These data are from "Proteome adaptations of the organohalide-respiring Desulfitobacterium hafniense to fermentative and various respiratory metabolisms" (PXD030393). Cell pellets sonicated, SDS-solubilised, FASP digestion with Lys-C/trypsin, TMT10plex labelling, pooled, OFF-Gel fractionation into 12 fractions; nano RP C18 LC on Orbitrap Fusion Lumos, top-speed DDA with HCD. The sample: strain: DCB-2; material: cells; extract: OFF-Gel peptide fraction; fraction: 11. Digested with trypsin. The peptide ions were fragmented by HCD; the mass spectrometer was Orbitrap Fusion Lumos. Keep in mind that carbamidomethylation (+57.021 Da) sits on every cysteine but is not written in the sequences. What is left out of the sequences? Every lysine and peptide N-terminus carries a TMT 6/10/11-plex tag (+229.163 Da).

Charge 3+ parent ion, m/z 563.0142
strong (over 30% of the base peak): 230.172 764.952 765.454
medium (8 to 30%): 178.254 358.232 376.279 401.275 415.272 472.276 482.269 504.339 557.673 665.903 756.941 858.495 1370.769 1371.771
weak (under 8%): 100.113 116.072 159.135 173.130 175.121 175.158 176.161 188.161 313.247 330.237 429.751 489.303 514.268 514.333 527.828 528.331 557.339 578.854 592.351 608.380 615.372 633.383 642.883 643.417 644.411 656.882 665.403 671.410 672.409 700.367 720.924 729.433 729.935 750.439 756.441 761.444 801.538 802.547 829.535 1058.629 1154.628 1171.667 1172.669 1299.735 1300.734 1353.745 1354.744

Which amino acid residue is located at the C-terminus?
Lysine, symbol K.

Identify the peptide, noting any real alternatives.
QNKPQEQK
Probability correct: 0.99
Other possibilities: none found

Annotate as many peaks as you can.
376.279 [y1]; 504.339 [y2]; 633.383 [y3]; 761.444 [y4]; 858.495 [y5]; 429.751 [y5++]; 608.380 [y6++]; 665.403 [y7++]; 358.232 [b1]; 472.276 [b2]; 829.535 [b3]; 415.272 [b3++]; 527.828 [b5++]; 592.351 [b6++]; 615.372 [y3-H2O]; 330.237 [a1]; 801.538 [a3]; 557.339 [prec-NH3+++]; 230.172 [tag ion]; 528.331 [b5++ isotope]; 665.903 [y7++ isotope]

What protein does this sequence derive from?
Reductive dehalogenase (Dhaf_0713, B8FVZ1), residues 8 to 15.

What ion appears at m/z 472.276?
m/z 472.276 is b2: the first 2 residues (QN), charge 1+.

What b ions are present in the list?
b1, b2, b3, b5 and b6.

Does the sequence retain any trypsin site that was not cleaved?
No, none.